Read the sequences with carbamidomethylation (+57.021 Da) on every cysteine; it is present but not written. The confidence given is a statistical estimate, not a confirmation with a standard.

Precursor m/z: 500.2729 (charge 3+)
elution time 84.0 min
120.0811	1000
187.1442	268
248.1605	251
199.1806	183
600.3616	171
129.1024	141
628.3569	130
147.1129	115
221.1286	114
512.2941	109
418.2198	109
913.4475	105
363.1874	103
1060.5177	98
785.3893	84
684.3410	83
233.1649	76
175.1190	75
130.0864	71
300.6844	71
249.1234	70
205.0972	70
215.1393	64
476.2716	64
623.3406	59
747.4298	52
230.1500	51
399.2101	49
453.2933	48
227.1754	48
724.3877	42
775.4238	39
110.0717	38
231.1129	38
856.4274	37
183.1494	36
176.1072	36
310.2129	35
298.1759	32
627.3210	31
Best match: FNRPIFTFIDTK (confident)
Error: -0.8 ppm
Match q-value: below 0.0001
Protein match: Acetyl-coenzyme A carboxylase carboxyl transferase subunit alpha (accA, Q99TG3)
What each peak is: 147.1129 y1, 248.1605 y2, 363.1874 y3, 476.2716 y4, 623.3406 y5, 724.3877 y6, 418.2198 b3, 628.3569 b5, 775.4238 b6, 129.1024 y1-H2O, 130.0864 y1-NH3, 230.1500 y2-H2O, 600.3616 a5, 747.4298 a6, 221.1286 internal FT-CO, 231.1129 internal FT-H2O, 249.1234 internal FT, 120.0811 immonium F

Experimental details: The origin of the sample is Staphylococcus aureus. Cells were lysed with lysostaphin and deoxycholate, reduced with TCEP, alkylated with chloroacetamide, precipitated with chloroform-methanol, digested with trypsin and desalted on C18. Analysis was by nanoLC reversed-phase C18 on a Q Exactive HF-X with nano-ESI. Recorded for this sample: strain: SA191REV (sequence type 239); material: cells; medium: LB. Peptides were produced with trypsin as the protease.